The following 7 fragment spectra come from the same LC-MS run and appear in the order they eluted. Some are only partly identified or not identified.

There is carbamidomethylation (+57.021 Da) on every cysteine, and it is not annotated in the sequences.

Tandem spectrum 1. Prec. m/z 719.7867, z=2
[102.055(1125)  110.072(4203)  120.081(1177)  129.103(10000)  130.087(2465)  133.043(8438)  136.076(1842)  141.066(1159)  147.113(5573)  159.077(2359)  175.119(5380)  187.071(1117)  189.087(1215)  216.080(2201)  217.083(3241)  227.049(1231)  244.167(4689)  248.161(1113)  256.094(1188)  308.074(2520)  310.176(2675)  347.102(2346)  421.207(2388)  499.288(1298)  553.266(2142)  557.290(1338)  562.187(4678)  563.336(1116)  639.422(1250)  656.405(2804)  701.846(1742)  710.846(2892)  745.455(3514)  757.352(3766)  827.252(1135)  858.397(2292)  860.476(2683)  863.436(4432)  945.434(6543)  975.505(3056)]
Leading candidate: GECM[+15.9949]STGFDQYK [99%]
Elemental formula: C59H87N15O23S2
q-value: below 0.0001
Stretches of unproven order: G1-E2, G7-F8, D9-Q10
Identified fragments:
  129.103 y1-H2O
  133.043 immonium C(cam)
  945.434 y8
  147.113 y1
  757.352 y6
  310.176 y2
  130.087 y1-NH3
  421.207 y3-NH3
  159.077 a2
  347.102 b3
  858.397 y7
  553.266 y4
  136.076 immonium Y
  120.081 immonium F
  102.055 immonium E
  187.071 b2

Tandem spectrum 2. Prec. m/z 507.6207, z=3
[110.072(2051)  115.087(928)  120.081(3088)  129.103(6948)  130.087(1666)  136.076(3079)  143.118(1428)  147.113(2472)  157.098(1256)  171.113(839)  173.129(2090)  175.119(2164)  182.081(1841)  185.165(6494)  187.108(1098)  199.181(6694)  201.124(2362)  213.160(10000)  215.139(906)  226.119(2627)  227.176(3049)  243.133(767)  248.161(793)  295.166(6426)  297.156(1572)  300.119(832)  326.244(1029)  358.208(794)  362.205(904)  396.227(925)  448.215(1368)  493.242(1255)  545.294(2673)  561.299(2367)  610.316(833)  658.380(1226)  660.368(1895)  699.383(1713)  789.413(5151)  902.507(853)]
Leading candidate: IPQAVVDVSSHLQK [60%] or none of these [40%]
Identified fragments:
  129.103 y1-H2O
  147.113 y1
  110.072 immonium H
  699.383 y6
  130.087 y1-NH3

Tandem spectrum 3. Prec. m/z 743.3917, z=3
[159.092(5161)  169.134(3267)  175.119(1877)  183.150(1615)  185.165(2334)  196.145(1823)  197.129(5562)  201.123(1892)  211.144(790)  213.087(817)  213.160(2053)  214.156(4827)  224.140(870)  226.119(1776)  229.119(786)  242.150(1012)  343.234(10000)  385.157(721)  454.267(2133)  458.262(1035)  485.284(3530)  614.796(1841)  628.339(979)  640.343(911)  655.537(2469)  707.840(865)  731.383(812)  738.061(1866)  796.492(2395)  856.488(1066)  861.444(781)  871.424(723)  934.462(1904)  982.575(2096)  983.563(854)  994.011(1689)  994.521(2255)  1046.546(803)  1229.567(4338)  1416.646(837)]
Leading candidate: QLCDTLRFPDWPIKDPVK [90%]
Elemental formula: C102H158N26O28S
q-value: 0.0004
Stretches of unproven order: Q1-L2, C3-D4, T5-D10, P12-K14, P16-K18
Identified fragments:
  343.234 y3
  197.129 int PV
  159.092 immonium W
  214.156 a2
  1229.567 b10-NH3
  169.134 int PV-CO
  796.492 y7
  994.521 y16^2 iso1
  454.267 int PIKD
  982.575 y8
  934.462 b15-H2O^2
  614.796 b10-H2O^2
  994.011 y16^2
  183.150 int PI-CO
  856.488 y14^2
  458.262 y4
  242.150 b2
  224.140 b2-H2O
  707.840 b11-H2O^2
  213.087 int PD
  211.144 int PI
  385.157 b3-NH3

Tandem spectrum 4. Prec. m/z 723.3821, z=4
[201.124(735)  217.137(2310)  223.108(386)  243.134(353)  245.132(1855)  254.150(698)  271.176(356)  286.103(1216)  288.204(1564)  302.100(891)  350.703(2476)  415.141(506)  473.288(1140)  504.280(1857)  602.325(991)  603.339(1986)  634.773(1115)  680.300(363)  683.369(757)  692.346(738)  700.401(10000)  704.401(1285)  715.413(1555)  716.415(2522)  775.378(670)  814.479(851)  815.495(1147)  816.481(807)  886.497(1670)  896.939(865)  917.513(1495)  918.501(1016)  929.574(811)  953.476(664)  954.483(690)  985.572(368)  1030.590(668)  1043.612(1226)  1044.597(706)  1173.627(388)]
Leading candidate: LMLGTCPTKEDKEAFAIVSVPVSEIR [90%]
Elemental formula: C127H212N32O40S2
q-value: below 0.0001
Stretches of unproven order: L1-M2, L3-A16, S19-V20, S23-E24, I25-R26
Identified fragments:
  700.401 y6
  350.703 y6^2
  217.137 a2
  603.339 y5
  504.280 y4
  245.132 b2
  886.497 y8
  288.204 y2
  896.939 b16^2
  683.369 y6-NH3
  953.476 b17^2
  985.572 y9
  271.176 y2-NH3
  243.134 int EI

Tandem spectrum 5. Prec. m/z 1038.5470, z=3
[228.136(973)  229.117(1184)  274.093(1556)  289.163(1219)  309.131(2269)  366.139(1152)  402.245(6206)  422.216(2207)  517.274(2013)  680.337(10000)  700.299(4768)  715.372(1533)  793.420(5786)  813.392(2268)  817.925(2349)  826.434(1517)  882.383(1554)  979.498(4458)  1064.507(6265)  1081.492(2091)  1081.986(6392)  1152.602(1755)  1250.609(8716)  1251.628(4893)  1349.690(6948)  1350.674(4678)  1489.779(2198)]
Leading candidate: HGNLYDLKPLGLNDTIVSVGEYTYYLR [90%]
Elemental formula: C143H217N35O43
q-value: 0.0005
Stretches of unproven order: H1-N3, Y5-D6, K8-T15, S18-V19, G20-Y22, T23-R27
Identified fragments:
  1250.609 y10
  1349.690 y11
  1064.507 y8
  700.299 b6
  817.925 b15-NH3^2
  309.131 b3
  813.392 b7
  422.216 b4
  715.372 y5
  826.434 b15^2
  229.117 int DL
  228.136 int NL

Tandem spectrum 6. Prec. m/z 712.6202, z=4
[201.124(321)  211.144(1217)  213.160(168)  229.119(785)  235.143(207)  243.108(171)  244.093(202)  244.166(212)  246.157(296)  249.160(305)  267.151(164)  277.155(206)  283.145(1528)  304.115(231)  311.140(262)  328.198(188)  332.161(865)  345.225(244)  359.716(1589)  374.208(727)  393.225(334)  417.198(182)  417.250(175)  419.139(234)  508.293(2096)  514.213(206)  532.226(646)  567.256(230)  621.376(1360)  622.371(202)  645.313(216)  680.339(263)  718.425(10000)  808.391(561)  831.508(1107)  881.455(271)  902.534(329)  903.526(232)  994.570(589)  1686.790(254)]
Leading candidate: LDSTDIYNELKETYPAYLPLYVAR [90%]
Elemental formula: C132H199N29O41
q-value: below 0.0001
Stretches of unproven order: L1-D2, S3-T4, Y7-A16, A23-R24
Identified fragments:
  718.425 y6
  508.293 y4
  359.716 y6^2
  621.376 y5
  211.144 int LP
  831.508 y7
  332.161 int YPA
  229.119 b2
  374.208 int YLP
  532.226 b5
  994.570 y8
  201.124 a2
  249.160 int IY-CO
  246.157 y2
  345.225 y3
  419.139 int DSTD
  304.115 int DST
  645.313 b6
  277.155 int IY
  514.213 b5-H2O
  244.093 int NE
  328.198 y3-NH3
  417.198 b4

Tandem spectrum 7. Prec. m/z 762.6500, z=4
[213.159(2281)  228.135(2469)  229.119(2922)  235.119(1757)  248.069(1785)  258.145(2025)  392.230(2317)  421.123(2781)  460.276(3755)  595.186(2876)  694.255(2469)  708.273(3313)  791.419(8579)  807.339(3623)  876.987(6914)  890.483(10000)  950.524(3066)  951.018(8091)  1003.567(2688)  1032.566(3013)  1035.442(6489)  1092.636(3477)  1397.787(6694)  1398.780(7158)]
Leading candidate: ISSCMEVLDLFLNQPHAVLSSFVLAEK [90%]
Elemental formula: C137H219N33O41S2
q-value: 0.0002
Stretches of unproven order: I1-E6, L8-D9, L12-Q14, P15-A17, V18-V23, L24-K27
Identified fragments:
  1398.780 y13 iso1
  876.987 y16^2
  1397.787 y13
  1035.442 b9
  460.276 y4
  807.339 b7
  1092.636 y10
  708.273 b6
  950.524 y17^2
  421.123 int CME
  258.145 y2-H2O

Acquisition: The sample was obtained from Mus musculus. The sample: strain: GAN-KP gastric cancer cells; material: extracellular vesicles from conditioned medium. Enzyme: trypsin. MS instrument: Q Exactive.